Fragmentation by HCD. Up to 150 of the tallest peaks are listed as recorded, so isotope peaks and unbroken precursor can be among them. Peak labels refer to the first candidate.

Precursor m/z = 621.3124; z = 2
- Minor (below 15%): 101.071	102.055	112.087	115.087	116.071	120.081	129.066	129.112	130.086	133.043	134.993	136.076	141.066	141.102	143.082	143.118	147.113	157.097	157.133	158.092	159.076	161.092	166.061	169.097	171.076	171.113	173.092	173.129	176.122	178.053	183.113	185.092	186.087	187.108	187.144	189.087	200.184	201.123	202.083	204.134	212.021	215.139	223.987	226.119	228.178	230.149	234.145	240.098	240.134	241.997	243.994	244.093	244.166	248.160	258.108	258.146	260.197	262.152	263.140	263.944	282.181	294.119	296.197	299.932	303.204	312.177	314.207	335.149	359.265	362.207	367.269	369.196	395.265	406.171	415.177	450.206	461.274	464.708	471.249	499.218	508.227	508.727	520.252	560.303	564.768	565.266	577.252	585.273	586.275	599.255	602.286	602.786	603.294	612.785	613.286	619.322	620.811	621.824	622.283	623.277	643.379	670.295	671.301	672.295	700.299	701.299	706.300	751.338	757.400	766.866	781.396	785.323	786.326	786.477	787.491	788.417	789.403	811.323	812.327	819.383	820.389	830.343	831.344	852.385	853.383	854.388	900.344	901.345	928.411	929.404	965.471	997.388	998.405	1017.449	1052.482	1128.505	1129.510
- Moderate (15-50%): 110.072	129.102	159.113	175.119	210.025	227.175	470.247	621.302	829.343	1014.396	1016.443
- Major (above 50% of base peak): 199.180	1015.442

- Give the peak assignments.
  175.119 [y1 +R]; 312.177 [y2 +H]; 369.196 [y3 +G]; 470.247 [y4 +T]; 585.273 [y5 +D]; 700.299 [y6 +D]; 829.343 [y7 +E]; 415.177 [y7^2]; 928.411 [y8 +V]; 464.708 [y8^2]; 1015.442 [y9 +S]; 508.227 [y9^2]; 564.768 [y10^2 +L]; 227.175 [b2 +IL]; 314.207 [b3 +S]; 158.092 [y1-NH3]; 406.171 [y7-H2O^2]; 499.218 [y9-H2O^2]; 296.197 [b3-H2O]; 395.265 [b4-H2O]; 199.180 [a2]; 141.066 [internal TG-H2O]; 159.076 [internal TG]; 159.113 [internal SV-CO]; 169.097 [internal SV-H2O]; 173.129 [internal LS-CO]; 183.113 [internal LS-H2O]; 187.108 [internal SV]; 201.123 [internal LS]; 102.055 [immonium E]; 110.072 [immonium H]; 112.087 [immonium R-NH3]; 129.112 [immonium R]; 176.122 [y1+i]; 200.184 [a2+i]; 228.178 [b2+i]; 471.249 [y4+i]; 508.727 [y9^2+i]; 565.266 [y10^2+i]; 586.275 [y5+i]; 701.299 [y6+i]; 830.343 [y7+i]; 831.344 [y7+2i]; 1016.443 [y9+i]; 1017.449 [y9+2i]

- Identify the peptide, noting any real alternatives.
  ILSVEDDTGHR
Confidence: near certain

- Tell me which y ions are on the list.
  y1, y2, y3, y4, y5, y6, y7, y8, y9 and y10.

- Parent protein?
  Stalled ribosome sensor GCN1 (GCN1, Q92616), residues 2140 to 2150.

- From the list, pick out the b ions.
  b2 and b3.

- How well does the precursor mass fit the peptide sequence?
  That is an error of +4.4 ppm, since the calculated m/z is 621.3097.